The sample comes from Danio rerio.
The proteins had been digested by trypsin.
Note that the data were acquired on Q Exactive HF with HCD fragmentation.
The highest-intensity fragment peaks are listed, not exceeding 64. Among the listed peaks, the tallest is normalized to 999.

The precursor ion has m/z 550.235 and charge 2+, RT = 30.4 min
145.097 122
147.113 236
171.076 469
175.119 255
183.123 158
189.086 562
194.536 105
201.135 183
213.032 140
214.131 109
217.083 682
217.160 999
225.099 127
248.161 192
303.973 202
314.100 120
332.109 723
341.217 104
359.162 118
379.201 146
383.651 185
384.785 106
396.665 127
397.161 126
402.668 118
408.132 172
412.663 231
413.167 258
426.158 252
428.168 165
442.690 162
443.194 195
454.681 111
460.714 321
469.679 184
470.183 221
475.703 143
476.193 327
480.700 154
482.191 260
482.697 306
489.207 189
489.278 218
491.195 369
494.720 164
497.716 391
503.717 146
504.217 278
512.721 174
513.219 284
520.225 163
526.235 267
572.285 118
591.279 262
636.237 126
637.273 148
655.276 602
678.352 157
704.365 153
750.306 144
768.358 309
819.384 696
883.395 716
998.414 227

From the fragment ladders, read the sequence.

Neutral mass 1098.455 Da (precursor m/z 550.235, 2+).

y-ion series, C-terminus onward, starting at 19.018 (water plus a proton):
y1 147.113: +128.095 = K
y2 248.161: +101.048 = T
y3 379.201: +131.040 = M
y4 526.235: +147.034 = M(+15.99)
y5 655.276: +129.041 = E
y6 768.358: +113.082 = L/I
y7 883.395: +115.037 = D
y8 998.414: +115.019 = D
Mass difference, last y ion to MH+: 101.05 = T

b ions: N-terminus first, starting mass one proton (1.007):
b2 217.083: +216.076 = a gap (could be D + T, or E + S, in either order)
b3 332.109: +115.026 = D

Peptide matched to the spectrum: TDDIEM(ox)MTK, computed mass 1098.457 Da. The masses do not tell L from I, so that choice is not read from the ladders.

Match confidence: 0.85
Could also be: TDDIEMM(ox)TK - 0.10
Marked peaks for the leading candidate: 147.113 y1; 248.161 y2; 379.201 y3; 526.235 y4; 655.276 y5; 768.358 y6; 883.395 y7; 998.414 y8; 217.083 b2; 332.109 b3; 591.279 y5-CH4SO; 637.273 y5-H2O; 704.365 y6-CH4SO; 491.195 y8-NH3^2+; 314.100 b3-H2O; 189.086 a2